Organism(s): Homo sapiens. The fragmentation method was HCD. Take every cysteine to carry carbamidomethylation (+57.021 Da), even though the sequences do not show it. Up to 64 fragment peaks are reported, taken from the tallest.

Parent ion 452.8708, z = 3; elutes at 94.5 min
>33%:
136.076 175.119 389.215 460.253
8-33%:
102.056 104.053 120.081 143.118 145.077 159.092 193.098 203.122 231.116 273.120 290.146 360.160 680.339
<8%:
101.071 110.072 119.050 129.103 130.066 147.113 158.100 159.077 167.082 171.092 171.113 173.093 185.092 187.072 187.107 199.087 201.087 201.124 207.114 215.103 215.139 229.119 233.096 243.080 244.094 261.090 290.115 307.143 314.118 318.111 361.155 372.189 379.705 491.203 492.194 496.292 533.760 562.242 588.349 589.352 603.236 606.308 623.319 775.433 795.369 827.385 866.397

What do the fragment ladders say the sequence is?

The uncharged mass of the precursor at m/z 452.8708 (3+) is 1355.591 Da.

For the y series, read from the C-terminus and start from water plus a proton (19.018):
y1 175.119: +156.101 = R
y2 290.146: +115.027 = D
y3 389.215: +99.069 = V
y4 460.253: +71.038 = A
y5 623.319: +163.066 = Y
y6 680.339: +57.020 = G
y7 795.369: +115.030 = D
y8 866.397: +71.028 = A
End of the y ladder to MH+: 490.20 = residues not identified by this step

b ladder as read from the N-terminus, with a proton (1.007) as the base:
b2 231.116: +230.109 = a gap that may be E + T, or M + V (this step gives no order)
b3 360.160: +129.044 = E
b4 491.203: +131.043 = M
b5 562.242: +71.039 = A

So far the sequence reads [230.109]EMADGYAVDR, with masses in place of the unread parts.

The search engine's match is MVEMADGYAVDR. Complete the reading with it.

230.109: MV, 230.109 by calculation
Total: 1355.585 Da calculated, 1355.591 Da from the precursor.

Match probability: 0.99
Annotated peaks: immonium E (102.056) | immonium M (104.053) | immonium Y (136.076) | int(AV-CO) (143.118) | int(AD-CO) (159.077) | int(AV) (171.113) | y1+ (175.119) | int(AD) (187.072) | int(VD-CO) (187.107) | int(VE-CO) (201.124) | a2+ (203.122) | int(VD) (215.103) | int(VE) (229.119) | b2+ (231.116) | int(EM-CO) (233.096) | int(EM-H2O) (243.080) | int(ADG) (244.094) | int(EM) (261.090) | y2-NH3+ (273.120) | y2+ (290.146) | int(MAD) (318.111) | b3+ (360.160) | y3-NH3+ (372.189) | y3+ (389.215) | y4+ (460.253) | b4+ (491.203) | b5+ (562.242) | y5+ (623.319) | y6+ (680.339) | y7+ (795.369) | y8+ (866.397)